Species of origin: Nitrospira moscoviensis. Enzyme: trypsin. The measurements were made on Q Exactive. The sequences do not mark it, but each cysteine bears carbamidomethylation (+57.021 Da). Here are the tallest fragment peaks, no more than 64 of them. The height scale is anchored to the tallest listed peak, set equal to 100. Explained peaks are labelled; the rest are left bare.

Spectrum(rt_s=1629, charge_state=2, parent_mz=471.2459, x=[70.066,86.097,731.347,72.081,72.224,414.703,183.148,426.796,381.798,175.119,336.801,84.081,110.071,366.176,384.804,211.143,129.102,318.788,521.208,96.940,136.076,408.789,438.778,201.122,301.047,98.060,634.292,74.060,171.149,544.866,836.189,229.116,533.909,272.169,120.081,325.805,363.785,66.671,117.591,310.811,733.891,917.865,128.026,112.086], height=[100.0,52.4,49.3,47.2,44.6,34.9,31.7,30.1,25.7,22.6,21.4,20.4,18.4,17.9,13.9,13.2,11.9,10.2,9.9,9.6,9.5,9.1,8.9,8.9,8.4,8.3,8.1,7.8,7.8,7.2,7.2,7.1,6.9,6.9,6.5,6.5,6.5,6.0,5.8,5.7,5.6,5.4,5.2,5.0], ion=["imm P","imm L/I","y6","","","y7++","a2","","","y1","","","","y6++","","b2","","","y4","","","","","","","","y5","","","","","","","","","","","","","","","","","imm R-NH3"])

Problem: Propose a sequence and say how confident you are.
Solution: LPPLACDR
Probability correct: 99%
Close rivals: none found